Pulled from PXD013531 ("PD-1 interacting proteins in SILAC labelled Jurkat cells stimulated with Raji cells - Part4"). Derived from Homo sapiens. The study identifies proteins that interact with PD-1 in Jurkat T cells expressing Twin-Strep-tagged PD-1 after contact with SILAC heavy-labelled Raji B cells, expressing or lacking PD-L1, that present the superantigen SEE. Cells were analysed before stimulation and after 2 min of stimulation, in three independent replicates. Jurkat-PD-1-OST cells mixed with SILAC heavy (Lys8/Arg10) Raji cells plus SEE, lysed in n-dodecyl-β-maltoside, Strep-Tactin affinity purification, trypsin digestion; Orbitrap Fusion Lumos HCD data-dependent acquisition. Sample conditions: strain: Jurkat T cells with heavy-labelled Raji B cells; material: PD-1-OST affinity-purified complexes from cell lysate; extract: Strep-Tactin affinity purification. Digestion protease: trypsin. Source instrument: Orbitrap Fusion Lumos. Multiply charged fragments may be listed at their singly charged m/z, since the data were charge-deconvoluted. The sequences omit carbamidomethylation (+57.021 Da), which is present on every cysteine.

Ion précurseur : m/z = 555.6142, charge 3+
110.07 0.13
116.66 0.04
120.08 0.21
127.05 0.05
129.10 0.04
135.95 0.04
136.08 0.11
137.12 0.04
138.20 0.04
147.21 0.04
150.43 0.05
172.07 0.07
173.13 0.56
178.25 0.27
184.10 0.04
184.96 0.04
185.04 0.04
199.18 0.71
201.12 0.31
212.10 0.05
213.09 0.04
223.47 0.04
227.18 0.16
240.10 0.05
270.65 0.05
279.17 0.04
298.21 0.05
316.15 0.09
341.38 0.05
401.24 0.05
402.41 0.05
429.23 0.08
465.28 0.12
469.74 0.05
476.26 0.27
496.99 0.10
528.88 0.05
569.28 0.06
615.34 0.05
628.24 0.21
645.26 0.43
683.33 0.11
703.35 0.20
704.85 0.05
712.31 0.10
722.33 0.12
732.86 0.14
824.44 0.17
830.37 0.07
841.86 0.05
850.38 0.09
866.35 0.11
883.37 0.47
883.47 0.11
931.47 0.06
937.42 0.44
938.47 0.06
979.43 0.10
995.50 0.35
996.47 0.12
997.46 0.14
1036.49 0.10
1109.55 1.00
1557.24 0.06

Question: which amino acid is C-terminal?
Arginine, i.e. R.

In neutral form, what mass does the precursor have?
1663.821 Da, obtained as 3 × (m/z − 1.00728).

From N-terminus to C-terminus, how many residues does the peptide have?
Number of residues: 15.

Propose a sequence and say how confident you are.
SIVTDLVSQMDPHGR(+10)
Posterior probability: 99%
Close rivals: none close

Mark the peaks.
476.26 -> y4 | 722.33 -> y6 | 850.38 -> y7 | 937.42 -> y8 | 1036.49 -> y9 | 683.33 -> y12^2 | 732.86 -> y13^2 | 201.12 -> b2 | 401.24 -> b4 | 173.13 -> a2 | 316.15 -> int(VTD) | 429.23 -> int(IVTD) | 110.07 -> immonium H

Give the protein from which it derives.
Dynamin-like GTPase OPA1, mitochondrial (OPA1, O60313), residues 446 to 460.

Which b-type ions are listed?
b2 and b4.

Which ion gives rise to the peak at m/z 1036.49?
m/z 1036.49: y9, the last 9 residues (VSQMDPHGR), charge 1+.